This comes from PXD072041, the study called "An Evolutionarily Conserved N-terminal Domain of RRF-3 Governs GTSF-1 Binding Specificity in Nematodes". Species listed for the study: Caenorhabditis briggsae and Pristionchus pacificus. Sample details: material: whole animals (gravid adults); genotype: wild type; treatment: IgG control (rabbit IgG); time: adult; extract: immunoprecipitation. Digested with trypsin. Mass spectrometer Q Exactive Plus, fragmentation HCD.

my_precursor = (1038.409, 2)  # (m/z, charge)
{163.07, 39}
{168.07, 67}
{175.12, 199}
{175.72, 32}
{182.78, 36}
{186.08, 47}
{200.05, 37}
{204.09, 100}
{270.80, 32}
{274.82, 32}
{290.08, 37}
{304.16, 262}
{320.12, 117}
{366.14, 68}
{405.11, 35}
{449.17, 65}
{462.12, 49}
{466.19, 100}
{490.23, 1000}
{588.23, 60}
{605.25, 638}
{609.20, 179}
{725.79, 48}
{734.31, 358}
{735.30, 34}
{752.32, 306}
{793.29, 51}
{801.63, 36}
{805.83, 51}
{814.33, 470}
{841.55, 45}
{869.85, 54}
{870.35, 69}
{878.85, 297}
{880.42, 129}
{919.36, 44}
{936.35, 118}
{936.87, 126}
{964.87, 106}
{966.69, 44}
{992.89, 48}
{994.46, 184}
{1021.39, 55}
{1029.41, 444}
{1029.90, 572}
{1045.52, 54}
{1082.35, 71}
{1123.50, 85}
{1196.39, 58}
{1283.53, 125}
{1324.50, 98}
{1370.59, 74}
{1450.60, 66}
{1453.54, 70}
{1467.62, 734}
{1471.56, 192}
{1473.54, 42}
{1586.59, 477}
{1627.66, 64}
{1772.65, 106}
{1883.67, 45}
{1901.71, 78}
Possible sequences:
1. FGDEC[Carbamidomethyl]PSC[Carbamidomethyl]ENKFN[Deamidated]GEER (99%)
Molecular formula: C84H122N24O34S2; Cleavages seen: 13 of 16
Assigned peaks: y1 = 175.12 | int(EC[Carbamidomethyl]) = 290.08 | y2 = 304.16 | b3 = 320.12 | b4 = 449.17 | y4 = 490.23 | y5 = 605.25 | b5 = 609.20 | y12++ = 734.31 | y6-NH3 = 735.30 | y6 = 752.32 | y13++ = 814.33 | y14-H2O++ = 869.85 | y14-H2O++ isotope = 870.35 | y14++ = 878.85 | y7 = 880.42 | y16++ = 964.87 | y8 = 994.46 | prec-H2O++ = 1029.41 | prec-NH3++ = 1029.90 | b9 = 1082.35 | y9 = 1123.50 | b10 = 1196.39 | y10 = 1283.53 | b11 = 1324.50 | y12-NH3 = 1450.60 | y12 = 1467.62 | b12 = 1471.56 | b13 = 1586.59 | y13 = 1627.66 | b15 = 1772.65 | b16-H2O = 1883.67 | b16 = 1901.71